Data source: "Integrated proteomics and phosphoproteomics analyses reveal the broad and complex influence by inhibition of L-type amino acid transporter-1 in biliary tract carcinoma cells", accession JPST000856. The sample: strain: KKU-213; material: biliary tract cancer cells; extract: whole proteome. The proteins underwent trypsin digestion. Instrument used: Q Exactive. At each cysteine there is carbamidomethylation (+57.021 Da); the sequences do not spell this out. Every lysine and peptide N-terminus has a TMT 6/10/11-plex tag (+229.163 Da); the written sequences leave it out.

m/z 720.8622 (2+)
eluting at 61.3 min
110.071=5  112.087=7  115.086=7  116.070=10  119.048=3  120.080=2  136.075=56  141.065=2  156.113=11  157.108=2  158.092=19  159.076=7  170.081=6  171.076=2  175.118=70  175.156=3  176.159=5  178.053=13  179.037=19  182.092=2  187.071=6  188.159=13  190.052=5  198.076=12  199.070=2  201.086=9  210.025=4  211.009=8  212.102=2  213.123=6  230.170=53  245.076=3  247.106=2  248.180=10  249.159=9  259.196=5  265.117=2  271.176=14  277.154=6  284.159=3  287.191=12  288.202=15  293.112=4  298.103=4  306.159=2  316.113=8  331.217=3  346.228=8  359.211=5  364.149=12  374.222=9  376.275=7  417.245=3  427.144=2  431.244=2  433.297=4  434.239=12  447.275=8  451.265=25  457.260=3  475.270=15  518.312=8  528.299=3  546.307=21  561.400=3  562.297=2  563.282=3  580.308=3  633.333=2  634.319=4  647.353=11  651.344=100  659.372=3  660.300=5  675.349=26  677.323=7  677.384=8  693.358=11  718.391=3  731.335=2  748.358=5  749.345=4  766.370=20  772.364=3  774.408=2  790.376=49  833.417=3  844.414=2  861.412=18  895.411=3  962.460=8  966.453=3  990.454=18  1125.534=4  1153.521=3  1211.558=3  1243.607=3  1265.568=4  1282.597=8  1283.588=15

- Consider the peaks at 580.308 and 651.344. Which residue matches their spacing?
  Peak-to-peak difference 71.036; matches alanine (A), residue mass 71.037.

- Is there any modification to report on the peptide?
  Yes, this peptide has deamidation on N6.

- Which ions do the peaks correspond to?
  112.087 (imm R-17); 136.075 (imm Y); 157.108 (y1-18); 158.092 (y1-17); 159.076 (internal-N[Deamidated]A-28); 175.118 (y1); 187.071 (internal-N[Deamidated]A); 201.086 (internal-AE); 230.170 (intact tag); 245.076 (internal-EN[Deamidated]); 249.159 (internal-YL-28); 259.196 (a1); 265.117 (internal-EY-28); 271.176 (y2-17); 277.154 (internal-YL); 287.191 (b1); 288.202 (y2); 293.112 (internal-EY); 298.103 (internal-AEN[Deamidated]-18); 316.113 (internal-AEN[Deamidated]); 346.228 (a2); 364.149 (internal-AEY); 374.222 (b2); 434.239 (y3-17); 447.275 (a3); 451.265 (y3); 457.260 (b3-18); 475.270 (b3); 518.312 (a4); 528.299 (b4-18); 546.307 (b4); 562.297 (y4-18); 563.282 (y4-17); 580.308 (y4); 633.333 (y5-18); 634.319 (y5-17); 647.353 (a5); 651.344 (y5); 675.349 (b5); 748.358 (y6-18); 749.345 (y6-17); 766.370 (y6); 772.364 (b6-18); 790.376 (b6); 833.417 (a7); 861.412 (b7); 895.411 (y7); 962.460 (a8); 966.453 (y8); 990.454 (b8); 1153.521 (b9)

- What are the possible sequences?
  1. GSTAEN[Deamidated]AEYLR 99%

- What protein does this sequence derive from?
  Epidermal growth factor receptor (EGFR, P00533), residues 1189 to 1199.

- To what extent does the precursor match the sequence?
  Computed m/z 720.8620, giving +0.2 ppm error.

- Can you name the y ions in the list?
  y1, y2, y3, y4, y5, y6, y7 and y8.

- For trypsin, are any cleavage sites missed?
  Count: 0.